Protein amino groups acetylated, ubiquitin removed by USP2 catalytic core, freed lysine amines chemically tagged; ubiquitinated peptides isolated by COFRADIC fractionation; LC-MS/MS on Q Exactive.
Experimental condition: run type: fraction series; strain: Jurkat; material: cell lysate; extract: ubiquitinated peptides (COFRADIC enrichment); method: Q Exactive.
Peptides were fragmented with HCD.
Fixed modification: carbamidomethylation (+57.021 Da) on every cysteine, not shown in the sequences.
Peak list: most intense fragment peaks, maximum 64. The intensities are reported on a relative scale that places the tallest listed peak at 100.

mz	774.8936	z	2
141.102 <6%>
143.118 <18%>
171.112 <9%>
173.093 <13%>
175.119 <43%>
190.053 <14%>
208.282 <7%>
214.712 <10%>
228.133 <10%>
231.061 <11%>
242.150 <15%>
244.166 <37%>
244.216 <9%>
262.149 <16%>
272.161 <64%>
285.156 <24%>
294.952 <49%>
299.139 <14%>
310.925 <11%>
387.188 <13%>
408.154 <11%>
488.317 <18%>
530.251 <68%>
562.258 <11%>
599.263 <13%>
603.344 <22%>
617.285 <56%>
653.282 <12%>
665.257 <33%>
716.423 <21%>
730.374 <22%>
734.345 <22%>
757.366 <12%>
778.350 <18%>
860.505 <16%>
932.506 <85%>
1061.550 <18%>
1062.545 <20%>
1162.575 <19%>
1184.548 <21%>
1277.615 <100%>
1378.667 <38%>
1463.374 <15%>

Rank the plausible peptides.
[Acetyl]-KTDTESELDLISR
Est. probability: 99%

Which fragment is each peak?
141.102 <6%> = unassigned
143.118 <18%> = a1
171.112 <9%> = b1
173.093 <13%> = unassigned
175.119 <43%> = y1
190.053 <14%> = unassigned
208.282 <7%> = unassigned
214.712 <10%> = unassigned
228.133 <10%> = unassigned
231.061 <11%> = unassigned
242.150 <15%> = unassigned
244.166 <37%> = a2
244.216 <9%> = unassigned
262.149 <16%> = y2
272.161 <64%> = b2
285.156 <24%> = unassigned
294.952 <49%> = unassigned
299.139 <14%> = unassigned
310.925 <11%> = unassigned
387.188 <13%> = b3
408.154 <11%> = unassigned
488.317 <18%> = y4
530.251 <68%> = unassigned
562.258 <11%> = unassigned
599.263 <13%> = b5-H2O
603.344 <22%> = y5
617.285 <56%> = b5
653.282 <12%> = unassigned
665.257 <33%> = unassigned
716.423 <21%> = y6
730.374 <22%> = unassigned
734.345 <22%> = unassigned
757.366 <12%> = unassigned
778.350 <18%> = unassigned
860.505 <16%> = unassigned
932.506 <85%> = y8
1061.550 <18%> = y9
1062.545 <20%> = y9 iso1
1162.575 <19%> = y10
1184.548 <21%> = unassigned
1277.615 <100%> = y11
1378.667 <38%> = y12
1463.374 <15%> = unassigned

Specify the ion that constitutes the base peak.
For m/z 1277.615, the assignment is y11: the last 11 residues (DTESELDLISR), charge 1+.

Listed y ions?
y1, y2, y4, y5, y6, y8, y9, y10, y11 and y12.